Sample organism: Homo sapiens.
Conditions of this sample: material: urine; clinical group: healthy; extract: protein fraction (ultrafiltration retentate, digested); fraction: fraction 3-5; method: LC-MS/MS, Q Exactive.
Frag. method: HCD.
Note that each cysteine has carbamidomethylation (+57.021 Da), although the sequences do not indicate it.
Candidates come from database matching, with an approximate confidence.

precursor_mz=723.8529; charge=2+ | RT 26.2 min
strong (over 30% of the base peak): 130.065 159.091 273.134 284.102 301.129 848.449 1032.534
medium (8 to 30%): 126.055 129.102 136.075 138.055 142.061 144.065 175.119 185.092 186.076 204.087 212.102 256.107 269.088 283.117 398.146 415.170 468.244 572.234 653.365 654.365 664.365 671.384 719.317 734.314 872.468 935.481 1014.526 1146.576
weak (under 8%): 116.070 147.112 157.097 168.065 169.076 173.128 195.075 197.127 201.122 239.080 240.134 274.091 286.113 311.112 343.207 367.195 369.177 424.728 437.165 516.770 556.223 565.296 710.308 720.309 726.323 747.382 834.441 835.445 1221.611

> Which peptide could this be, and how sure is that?
NWNPSPSPVTGYK
Estimated probability: 0.99

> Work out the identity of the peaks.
{"y1-18": 129.102, "immonium Y": 136.075, "y1": 147.112, "internal PS-28": 157.097, "immonium W": 159.091, "internal VT-28": 173.128, "internal PS": 185.092, "internal PV": 197.127, "internal VT": 201.122, "internal NP": 212.102, "a2": 273.134, "b2-18": 283.117, "b2-17": 284.102, "b2": 301.129, "y3": 367.195, "internal PSPS": 369.177, "b3-17": 398.146, "b3": 415.170, "y8^2+": 424.728, "y4": 468.244, "y10^2+": 516.770, "internal PSPSPV": 565.296, "y6": 664.365, "y8": 848.449, "y9": 935.481, "y10-18": 1014.526, "y10": 1032.534, "y11": 1146.576}

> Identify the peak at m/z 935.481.
m/z 935.481 is due to y9, that is, the last 9 residues (SPSPVTGYK), charge 1+.

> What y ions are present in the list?
y1, y3, y4, y6, y8, y9, y10 and y11.